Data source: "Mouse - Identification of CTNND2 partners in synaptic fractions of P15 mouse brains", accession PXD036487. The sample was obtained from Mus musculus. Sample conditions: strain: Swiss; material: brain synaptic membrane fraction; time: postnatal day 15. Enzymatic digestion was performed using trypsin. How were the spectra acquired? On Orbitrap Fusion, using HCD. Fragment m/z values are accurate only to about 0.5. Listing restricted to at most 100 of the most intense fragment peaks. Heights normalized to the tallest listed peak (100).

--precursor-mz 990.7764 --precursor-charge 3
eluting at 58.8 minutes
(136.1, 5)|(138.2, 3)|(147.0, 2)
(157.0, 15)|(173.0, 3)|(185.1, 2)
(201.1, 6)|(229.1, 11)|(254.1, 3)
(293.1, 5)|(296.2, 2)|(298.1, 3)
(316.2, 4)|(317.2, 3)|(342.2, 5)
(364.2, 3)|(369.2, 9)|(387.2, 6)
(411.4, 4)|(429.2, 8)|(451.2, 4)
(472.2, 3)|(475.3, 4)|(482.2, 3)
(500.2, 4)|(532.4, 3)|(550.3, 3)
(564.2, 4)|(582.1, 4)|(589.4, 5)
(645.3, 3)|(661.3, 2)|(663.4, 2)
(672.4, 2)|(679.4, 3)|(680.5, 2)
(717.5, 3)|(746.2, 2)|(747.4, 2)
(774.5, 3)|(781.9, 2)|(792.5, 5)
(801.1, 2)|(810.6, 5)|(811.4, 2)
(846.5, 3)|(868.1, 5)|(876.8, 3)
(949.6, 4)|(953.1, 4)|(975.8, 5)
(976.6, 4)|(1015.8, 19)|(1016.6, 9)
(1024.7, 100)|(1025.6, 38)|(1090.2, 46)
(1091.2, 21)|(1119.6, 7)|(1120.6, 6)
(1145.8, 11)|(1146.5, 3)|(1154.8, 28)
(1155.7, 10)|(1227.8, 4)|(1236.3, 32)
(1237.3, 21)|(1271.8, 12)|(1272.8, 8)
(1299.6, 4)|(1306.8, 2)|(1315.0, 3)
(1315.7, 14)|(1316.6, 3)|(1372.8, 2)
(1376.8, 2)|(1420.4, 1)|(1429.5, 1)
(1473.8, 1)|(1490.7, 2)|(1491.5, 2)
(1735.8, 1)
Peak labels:
147.0: y1 +K
475.3: y5
589.4: y6 +N
717.5: y7 +K
846.5: y8 +E
1119.6: y11 +GSE
1376.8: y13 +QE
1490.7: y14 +N
810.6: y15(2+) +E
868.1: y16(2+) +D
1024.7: y19(2+) +PSE
1090.2: y20(2+) +M
1154.8: y21(2+) +E
1236.3: y22(2+) +Y
1271.8: y23(2+) +A
1315.0: y24(2+) +S
229.1: b2 +LD
342.2: b3 +L
429.2: b4 +S
500.2: b5 +A
663.4: b6 +Y
792.5: b7 +E
482.2: b5-H2O
645.3: b6-H2O
201.1: a2
1015.8: y19-NH3(2+) or y19-H2O(2+)
1145.8: y21-H2O(2+) or y21-NH3(2+)
136.1: imm Y
Best hit: LDLSAYEMPSEDENQEGSEEKNGTGIK
Confidence: 99%
PTMs: none | Monoisotopic mass: 2969.3084 Da | Matched intensity: 55% | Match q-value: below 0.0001 | Source protein: WD repeat-containing protein 81 (Wdr81, Q5ND34) | Order not shown by the fragments: L1-D2, P9-E11, Q15-E16, G17-E19, G23-I26